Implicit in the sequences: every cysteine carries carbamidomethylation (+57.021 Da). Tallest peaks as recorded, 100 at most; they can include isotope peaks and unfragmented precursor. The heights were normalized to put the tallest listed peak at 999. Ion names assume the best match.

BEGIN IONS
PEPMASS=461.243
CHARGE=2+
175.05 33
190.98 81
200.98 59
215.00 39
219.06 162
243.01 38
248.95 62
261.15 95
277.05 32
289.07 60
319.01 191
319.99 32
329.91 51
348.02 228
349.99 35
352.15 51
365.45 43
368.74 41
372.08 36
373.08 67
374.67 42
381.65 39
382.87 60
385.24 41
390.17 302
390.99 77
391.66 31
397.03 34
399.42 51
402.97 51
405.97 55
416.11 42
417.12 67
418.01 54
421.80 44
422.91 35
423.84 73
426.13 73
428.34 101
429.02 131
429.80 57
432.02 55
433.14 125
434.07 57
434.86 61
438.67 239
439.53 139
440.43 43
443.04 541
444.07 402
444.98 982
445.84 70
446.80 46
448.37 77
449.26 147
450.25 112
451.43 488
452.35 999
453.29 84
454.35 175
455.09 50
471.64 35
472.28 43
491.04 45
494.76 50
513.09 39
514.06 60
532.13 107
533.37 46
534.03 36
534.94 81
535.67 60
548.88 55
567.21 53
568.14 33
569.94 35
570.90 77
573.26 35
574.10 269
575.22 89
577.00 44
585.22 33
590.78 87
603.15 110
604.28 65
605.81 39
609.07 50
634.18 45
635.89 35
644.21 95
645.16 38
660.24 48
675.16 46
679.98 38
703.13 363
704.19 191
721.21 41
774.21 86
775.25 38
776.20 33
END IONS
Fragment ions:
y1: 175.05
y3: 319.01
y4: 390.17
y6: 574.10
y7: 703.13
y8: 774.21
b2: 219.06
b3: 348.02
b5: 532.13
b6: 603.15
b7: 660.24
y4-H2O: 372.08
b2-H2O: 200.98
b4-H2O: 443.04
a2: 190.98
a4: 433.14
precursor-H2O++: 452.35
y4 M+1: 390.99
y6 M+1: 575.22
y7 M+1: 704.19
y8 M+1: 775.25
Proposed sequence: FAEIAAGSR, probability 0.99
Mods: none
Chemical formula: C40H64N12O13
Calculated mass: 920.4716 Da
Share of listed intensity explained: 39%
Backbone bonds with an ion: 7 of 8
Stretches of unproven order: I4-A5

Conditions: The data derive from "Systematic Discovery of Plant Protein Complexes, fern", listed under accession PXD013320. In terms of species, the sample is from Ceratopteris richardii. The sample: run type: fraction series; material: frond extract; extract: native extract, size exclusion chromatography. Protease for the digest: trypsin. Run on Orbitrap Fusion. Expect fragment mass errors of up to 0.5 m/z.